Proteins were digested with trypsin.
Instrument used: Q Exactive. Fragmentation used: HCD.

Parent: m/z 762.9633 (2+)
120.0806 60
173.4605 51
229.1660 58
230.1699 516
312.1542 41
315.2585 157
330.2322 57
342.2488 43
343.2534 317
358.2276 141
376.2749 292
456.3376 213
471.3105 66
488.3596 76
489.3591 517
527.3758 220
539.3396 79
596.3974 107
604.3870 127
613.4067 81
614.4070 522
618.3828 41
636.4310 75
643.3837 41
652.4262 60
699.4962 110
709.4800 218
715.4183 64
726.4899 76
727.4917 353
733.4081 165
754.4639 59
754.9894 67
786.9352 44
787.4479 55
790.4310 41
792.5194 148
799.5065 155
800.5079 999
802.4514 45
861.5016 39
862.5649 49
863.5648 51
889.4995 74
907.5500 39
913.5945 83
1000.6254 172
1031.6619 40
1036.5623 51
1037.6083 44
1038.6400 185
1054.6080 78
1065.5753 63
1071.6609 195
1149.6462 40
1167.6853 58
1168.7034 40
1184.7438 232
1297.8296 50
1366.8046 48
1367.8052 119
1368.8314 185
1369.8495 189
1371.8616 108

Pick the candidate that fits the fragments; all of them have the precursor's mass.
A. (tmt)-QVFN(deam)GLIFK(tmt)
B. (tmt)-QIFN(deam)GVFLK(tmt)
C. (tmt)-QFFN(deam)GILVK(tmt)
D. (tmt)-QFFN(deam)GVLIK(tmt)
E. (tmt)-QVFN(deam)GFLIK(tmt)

Answer: B

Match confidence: near certain, 99%
Marked peaks:
489.3591,y2+
230.1699,cleaved tag
376.2749,y1+
733.4081,b4+
792.5194,y5+
358.2276,b1+
1054.6080,y7+
636.4310,y3+
889.4995,b6+
471.3105,b2+
120.0806,F immonium
754.4639,precursor-NH3++
1167.6853,y8+
330.2322,a1+
1036.5623,b7+
790.4310,b5+
618.3828,b3+
1149.6462,b8+
861.5016,a6+
907.5500,y6+